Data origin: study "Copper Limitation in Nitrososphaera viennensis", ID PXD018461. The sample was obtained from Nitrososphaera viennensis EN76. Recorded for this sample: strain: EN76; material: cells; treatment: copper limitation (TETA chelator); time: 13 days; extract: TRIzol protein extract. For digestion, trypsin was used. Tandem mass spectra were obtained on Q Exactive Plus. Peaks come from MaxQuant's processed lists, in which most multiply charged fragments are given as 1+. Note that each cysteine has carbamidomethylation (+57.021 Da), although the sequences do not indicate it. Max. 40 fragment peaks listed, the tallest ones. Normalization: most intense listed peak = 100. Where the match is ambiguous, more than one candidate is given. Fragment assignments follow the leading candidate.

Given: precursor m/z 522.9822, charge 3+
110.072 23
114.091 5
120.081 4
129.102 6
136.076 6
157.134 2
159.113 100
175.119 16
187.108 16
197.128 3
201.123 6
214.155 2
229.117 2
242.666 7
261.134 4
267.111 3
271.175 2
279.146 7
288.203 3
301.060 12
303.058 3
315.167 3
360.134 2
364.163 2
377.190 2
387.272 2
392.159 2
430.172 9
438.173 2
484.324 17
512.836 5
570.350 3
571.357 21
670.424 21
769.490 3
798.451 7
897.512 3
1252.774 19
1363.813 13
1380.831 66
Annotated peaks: y1 +R (175.119) | y2 +I (288.203) | y3 +V (387.272) | y4 +P (484.324) | y4++ (242.666) | y5 +S (571.357) | y6 +V (670.424) | y7 +V (769.490) | y9++ +RV (512.836) | y10++ +D (570.350) | y11 +I (1252.774) | y12 +Q (1380.831) | b2 +SV (187.108) | b3 +Q (315.167) | b7 (798.451) | b8 +V (897.512) | y2-NH3 (271.175) | y12-NH3 (1363.813) | a2 (159.113) | internal PV (197.128) | internal ID-CO (201.123) | internal ID (229.117)
Call: SVQIDRVVVSPVIR
Confidence in the match: 0.99
Mods: none
Theoretical neutral mass: 1565.9253 Da
Precursor mass error: -0.4 ppm
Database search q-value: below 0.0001
Species: Nitrososphaera viennensis
Precursor neutral mass: 1565.925 Da
Residues whose order the peaks leave open: S1-V2, R6-V7